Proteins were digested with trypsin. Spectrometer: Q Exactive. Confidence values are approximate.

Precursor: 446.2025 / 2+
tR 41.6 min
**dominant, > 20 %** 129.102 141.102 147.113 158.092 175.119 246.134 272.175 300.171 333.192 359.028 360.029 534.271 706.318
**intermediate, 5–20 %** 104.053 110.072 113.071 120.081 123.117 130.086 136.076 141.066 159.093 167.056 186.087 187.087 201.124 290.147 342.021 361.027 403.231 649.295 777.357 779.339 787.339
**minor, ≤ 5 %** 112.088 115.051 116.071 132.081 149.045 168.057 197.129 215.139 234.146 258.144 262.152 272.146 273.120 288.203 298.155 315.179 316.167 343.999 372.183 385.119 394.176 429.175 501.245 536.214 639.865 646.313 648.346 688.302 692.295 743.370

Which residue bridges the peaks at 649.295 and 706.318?
Here the gap is 57.023, a match for glycine (G) with its residue mass of 57.021.

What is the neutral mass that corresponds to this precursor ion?
The calculation (m/z − 1.00728) × 2 returns 890.390 Da.

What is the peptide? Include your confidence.
NAGDMLDR
How sure: 0.99

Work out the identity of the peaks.
  104.053 M immonium
  112.088 R-NH3 immonium
  158.092 a2
  175.119 y1
  186.087 b2
  273.120 y2-NH3
  290.147 y2
  403.231 y3
  534.271 y4
  649.295 y5
  688.302 y6-H2O
  706.318 y6
  777.357 y7

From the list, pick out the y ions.
y1, y2, y3, y4, y5, y6 and y7.

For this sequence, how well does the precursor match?
The mass error is -1.3 ppm, as the calculated m/z is 446.2031.